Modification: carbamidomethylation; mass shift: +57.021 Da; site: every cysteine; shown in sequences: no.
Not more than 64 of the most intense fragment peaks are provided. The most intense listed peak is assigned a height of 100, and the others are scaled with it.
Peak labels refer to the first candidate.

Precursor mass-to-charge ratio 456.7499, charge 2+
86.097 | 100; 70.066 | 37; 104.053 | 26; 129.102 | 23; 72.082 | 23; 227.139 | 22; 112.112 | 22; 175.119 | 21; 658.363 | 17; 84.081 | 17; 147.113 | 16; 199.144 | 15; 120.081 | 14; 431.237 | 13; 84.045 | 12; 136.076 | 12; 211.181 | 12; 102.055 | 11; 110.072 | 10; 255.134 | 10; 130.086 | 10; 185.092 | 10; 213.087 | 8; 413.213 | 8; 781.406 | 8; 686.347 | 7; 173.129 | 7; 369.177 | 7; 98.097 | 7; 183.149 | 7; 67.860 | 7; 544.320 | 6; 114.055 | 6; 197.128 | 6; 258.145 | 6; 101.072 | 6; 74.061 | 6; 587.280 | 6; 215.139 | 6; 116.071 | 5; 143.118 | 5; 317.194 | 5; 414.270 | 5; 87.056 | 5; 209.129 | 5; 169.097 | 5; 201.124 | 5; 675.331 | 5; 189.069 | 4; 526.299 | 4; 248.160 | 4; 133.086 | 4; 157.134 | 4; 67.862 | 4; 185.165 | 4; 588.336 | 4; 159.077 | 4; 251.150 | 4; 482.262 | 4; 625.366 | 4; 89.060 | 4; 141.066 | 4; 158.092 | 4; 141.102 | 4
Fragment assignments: 175.119 = y1 +R | 317.194 = y3 +AA | 431.237 = y4 +N | 544.320 = y5 +L | 658.363 = y6 +N | 255.134 = b2 +(+26)-LD | 369.177 = b3 +N | 482.262 = b4 +L | 158.092 = y1-17 | 112.112 = a1 | 227.139 = a2 | 413.213 = internal NLNA | 86.097 = immonium L/I | 87.056 = immonium N
Assignment: (+26)-LDNLNAAR - fairly confident
Mods: an acetaldehyde adduct on the N-terminus
Precursor mass error: +3.0 ppm
Share of listed intensity explained: 36%
Bond coverage: 5 of 7
Precursor neutral mass: 911.485 Da
Residues the ladder does not order: L1-D2

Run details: Proteolytic enzyme: trypsin. The mass spectrometer used for acquisition was Q Exactive. The peak lists were processed by MaxQuant, which moves fragments of known charge to their 1+ m/z.